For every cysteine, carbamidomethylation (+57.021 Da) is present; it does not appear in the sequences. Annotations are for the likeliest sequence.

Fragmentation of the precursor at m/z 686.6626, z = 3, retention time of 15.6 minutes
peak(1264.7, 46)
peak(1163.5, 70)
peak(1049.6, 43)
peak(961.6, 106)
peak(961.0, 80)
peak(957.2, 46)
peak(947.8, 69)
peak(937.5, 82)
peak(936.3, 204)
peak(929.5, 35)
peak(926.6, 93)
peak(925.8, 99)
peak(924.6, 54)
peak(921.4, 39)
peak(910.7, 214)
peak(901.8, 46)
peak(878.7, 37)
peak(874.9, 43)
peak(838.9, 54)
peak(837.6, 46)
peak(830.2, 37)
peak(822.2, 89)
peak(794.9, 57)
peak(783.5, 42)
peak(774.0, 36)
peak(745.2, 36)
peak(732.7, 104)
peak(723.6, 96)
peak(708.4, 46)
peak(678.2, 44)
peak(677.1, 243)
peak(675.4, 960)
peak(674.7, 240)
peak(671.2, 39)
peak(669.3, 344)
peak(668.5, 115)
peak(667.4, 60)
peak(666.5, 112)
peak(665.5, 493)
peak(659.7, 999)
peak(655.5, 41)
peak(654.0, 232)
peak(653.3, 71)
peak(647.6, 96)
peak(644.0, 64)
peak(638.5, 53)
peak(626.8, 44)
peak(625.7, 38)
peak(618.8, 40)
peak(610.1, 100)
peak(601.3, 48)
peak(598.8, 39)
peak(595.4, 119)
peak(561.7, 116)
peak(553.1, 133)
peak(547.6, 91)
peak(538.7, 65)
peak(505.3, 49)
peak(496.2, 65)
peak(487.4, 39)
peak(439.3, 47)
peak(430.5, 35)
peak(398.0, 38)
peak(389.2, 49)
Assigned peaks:
y5: 595.4
y6: 708.4
y7: 822.2
y8: 936.3
y9: 1049.6
y10: 1163.5
y11: 1264.7
y15(2+): 874.9
y16(2+): 910.7
y17(2+): 961.0
b9(2+): 505.3
b10(2+): 561.7
b11(2+): 618.8
b12(2+): 675.4
b13(2+): 732.7
b11-H2O(2+) or b11-NH3(2+): 610.1
b13-H2O(2+) or b13-NH3(2+): 723.6
y8 isotope: 937.5
ID: HTAIM[+15.9949]HSTNINNLTEM[+15.9949]AK
Probability correct: 0.99
Not ruled out: -
PTMs: oxidation on M5 and oxidation on M16; Precursor error: -0.5 ppm; Matched intensity: 34%; Backbone bonds with an ion: 10 of 17; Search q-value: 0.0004; Species: Acetobacterium wieringae; Neutral mass: 2056.966 Da; Residues the ladder does not order: I4-S7, T14-K18

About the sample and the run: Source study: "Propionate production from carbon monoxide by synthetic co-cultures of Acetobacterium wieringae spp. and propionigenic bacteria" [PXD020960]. The study's record names Acetobacterium wieringae and Anaerotignum neopropionicum DSM 3847. Sample conditions: strain: Acetobacterium wieringae strain JM + Anaerotignum neopropionicum DSM 3847; material: cell pellet; treatment: carbon monoxide with 20 mM acetate; medium: basal medium with 1 mM formate, 0.1 g/L yeast extract, 20 mM acetate, CO/N2/CO2 (50:30:20) headspace; time: day 4; extract: SDS lysate, in-gel trypsin digest; fraction: gel slice 2. Digestion of the proteins employed trypsin. Which instrument and fragmentation? LTQ Orbitrap and CID. MS2 resolution: low (0.5 m/z tolerance).